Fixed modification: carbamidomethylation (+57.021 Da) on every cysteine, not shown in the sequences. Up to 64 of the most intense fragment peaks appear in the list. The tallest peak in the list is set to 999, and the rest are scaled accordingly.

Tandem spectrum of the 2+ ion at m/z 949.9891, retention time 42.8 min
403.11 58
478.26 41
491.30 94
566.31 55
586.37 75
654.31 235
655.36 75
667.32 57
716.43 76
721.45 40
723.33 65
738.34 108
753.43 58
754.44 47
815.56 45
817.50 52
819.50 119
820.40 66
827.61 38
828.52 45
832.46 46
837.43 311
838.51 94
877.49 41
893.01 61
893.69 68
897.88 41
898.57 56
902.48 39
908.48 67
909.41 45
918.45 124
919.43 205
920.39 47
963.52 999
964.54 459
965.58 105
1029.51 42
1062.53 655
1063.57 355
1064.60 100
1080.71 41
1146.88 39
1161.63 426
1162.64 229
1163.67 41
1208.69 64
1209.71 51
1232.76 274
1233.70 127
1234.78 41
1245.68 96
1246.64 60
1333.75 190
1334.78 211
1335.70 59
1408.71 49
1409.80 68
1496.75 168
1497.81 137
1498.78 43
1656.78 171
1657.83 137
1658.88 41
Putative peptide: NKCYTAVVPLVYGGETK
Match probability: 0.99
Calculated mass: 1897.9608 Da
Precursor error: +1.5 ppm
Matched intensity: 78%
Protein: Immunoglobulin J chain (JCHAIN, P01591)
Protein positions: 129-145
Observed mass: 1897.964 Da
Stretches of unproven order: P9-L10, G13-K17
Ions assigned: y9 at 963.52 | y10 at 1062.53 | y9 isotope at 964.54 | y11 at 1161.63 | y10 isotope at 1063.57 | b7 at 837.43 | y12 at 1232.76 | y6 at 654.31 | y11 isotope at 1162.64 | b8-NH3 at 919.43 | y13 at 1333.75 | y15 at 1656.78 | y14 at 1496.75 | y15 isotope at 1657.83 | y14 isotope at 1497.81 | y12 isotope at 1233.70 | b8-H2O at 918.45 | b7-H2O at 819.50 | b6 at 738.34 | b11 at 1245.68 | y5 at 491.30 | b7 isotope at 838.51 | y6 isotope at 655.36 | a8 at 908.48 | y16^2+ at 893.01 | b11 isotope at 1246.64 | b3 at 403.11 | y7 at 753.43 | b5 at 667.32 | b4 at 566.31 | b12 at 1408.71 | b8-NH3 isotope at 920.39 | b6-NH3 at 721.45

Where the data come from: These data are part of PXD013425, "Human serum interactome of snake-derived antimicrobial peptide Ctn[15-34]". The sample derives from Homo sapiens. The protease used was trypsin. How were the spectra acquired? On LTQ Orbitrap Velos, using CID. The fragment scans are low resolution (about ±0.5 m/z).